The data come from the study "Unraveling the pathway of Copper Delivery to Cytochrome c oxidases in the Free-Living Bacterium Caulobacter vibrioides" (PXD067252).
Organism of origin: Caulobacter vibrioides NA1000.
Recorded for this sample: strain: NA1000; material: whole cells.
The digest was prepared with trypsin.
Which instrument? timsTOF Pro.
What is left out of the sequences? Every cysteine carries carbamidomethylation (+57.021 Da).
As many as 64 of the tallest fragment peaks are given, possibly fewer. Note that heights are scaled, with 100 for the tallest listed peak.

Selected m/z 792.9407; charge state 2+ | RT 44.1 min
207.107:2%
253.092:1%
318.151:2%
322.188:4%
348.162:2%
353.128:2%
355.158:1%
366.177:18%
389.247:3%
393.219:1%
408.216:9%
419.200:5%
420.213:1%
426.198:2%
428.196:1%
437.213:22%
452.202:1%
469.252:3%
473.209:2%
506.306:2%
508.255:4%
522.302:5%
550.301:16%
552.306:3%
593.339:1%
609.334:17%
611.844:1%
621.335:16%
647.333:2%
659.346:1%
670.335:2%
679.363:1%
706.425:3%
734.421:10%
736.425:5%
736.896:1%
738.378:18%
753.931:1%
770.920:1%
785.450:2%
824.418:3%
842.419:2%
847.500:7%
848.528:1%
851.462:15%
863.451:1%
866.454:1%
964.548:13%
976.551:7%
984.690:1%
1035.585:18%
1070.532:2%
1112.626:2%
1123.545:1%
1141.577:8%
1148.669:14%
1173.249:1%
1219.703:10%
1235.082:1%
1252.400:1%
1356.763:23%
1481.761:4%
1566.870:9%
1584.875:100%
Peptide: LDHALALLEGYLTR
Confidence: 99%
Next best: none close
Mods: none
Calculated monoisotopic mass: 1583.8671 Da
Explained intensity: 79%
Bond coverage: 10 of 13
Protein: TetR-family transcriptional regulator (CCNA_02691, A0A0H3CAH4)
Species: Caulobacter vibrioides
Order not shown by the fragments: L1-D2, L12-R14
Fragment matches: 253.092 = internal DH | 322.188 = internal HAL | 348.162 = b3-H2O | 366.177 = b3 | 389.247 = y3 | 419.200 = b4-H2O | 437.213 = b4 | 522.302 = a5 | 550.301 = b5 | 552.306 = y4 | 593.339 = a6 | 609.334 = y5 | 621.335 = b6 | 706.425 = a7 | 734.421 = b7 | 738.378 = y6 | 847.500 = b8 | 851.462 = y7 | 964.548 = y8 | 976.551 = b9 | 1035.585 = y9 | 1148.669 = y10 | 1219.703 = y11 | 1356.763 = y12 | 1584.875 = precursor